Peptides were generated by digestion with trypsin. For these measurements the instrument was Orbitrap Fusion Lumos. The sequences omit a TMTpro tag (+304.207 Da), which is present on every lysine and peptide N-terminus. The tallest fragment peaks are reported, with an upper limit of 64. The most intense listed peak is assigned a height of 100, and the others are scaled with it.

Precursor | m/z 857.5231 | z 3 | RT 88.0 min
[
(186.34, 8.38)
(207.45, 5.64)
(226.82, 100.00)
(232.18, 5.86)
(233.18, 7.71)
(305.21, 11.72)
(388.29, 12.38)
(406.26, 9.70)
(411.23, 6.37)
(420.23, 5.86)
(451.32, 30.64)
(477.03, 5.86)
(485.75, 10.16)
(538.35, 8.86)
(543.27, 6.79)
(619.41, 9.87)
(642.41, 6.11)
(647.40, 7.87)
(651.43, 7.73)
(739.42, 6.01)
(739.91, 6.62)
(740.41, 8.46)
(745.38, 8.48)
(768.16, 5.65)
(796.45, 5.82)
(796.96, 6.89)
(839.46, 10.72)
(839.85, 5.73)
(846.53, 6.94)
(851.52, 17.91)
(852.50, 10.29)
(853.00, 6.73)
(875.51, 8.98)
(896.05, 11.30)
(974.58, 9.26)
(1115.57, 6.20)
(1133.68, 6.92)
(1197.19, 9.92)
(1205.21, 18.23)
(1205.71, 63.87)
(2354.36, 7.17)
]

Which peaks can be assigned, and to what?
305.21  whole tag
406.26  b1
451.32  y1
538.35  y2
619.41  a3
642.41  y6²⁺
647.40  b3
651.43  y3
851.52  y5
875.51  b5
896.05  b11²⁺
974.58  b6

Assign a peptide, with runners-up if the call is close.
{"TQLIDVIAEKAELSK": 0.99}

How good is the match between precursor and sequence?
Theory gives m/z 857.5244; the error is then -1.5 ppm.

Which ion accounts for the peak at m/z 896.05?
Assignment for m/z 896.05: b11²⁺, i.e. the first 11 residues (TQLIDVIAEKA), charge 2+.

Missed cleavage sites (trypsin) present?
1 left uncut: after K10.

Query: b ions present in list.
b1, b3, b5, b6 and b11.